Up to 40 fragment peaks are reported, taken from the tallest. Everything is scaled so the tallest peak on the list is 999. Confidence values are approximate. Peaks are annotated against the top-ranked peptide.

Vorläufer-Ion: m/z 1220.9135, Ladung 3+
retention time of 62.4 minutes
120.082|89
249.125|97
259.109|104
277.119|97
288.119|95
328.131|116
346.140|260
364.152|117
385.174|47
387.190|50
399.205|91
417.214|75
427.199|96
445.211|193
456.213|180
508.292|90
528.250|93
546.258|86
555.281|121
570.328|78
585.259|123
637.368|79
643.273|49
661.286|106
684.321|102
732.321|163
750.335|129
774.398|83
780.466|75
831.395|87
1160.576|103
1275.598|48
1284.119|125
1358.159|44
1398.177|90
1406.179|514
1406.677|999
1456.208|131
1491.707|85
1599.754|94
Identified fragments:
y4: 508.292
y6: 774.398
y10: 1160.576
y11: 1275.598
y23^2: 1358.159
y24^2: 1406.677
y25^2: 1456.208
y26^2: 1491.707
y28^2: 1599.754
b2: 277.119
b3: 364.152
b7: 750.335
y24-NH3^2: 1398.177
b2-H2O: 259.109
b3-H2O: 346.140
b4-H2O: 445.211
b5-H2O: 546.258
b6-H2O: 661.286
b7-H2O: 732.321
b8-H2O: 831.395
a2: 249.125
internal TDA: 288.119
internal VTDA: 387.190
Imm-F: 120.082
Candidate: EFSVTDAVPFPISLIWN(deam)HDSEDTEGVHEVFSR
Confidence in the match: fairly confident
PTMs: deamidation on N17; Share of listed intensity explained: 64%; Bond coverage: 11 of 31; Species: Homo sapiens; Neutral mass: 3659.719 Da

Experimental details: Material from Homo sapiens was analysed. The enzyme used for digestion was trypsin. Fragmentation by HCD.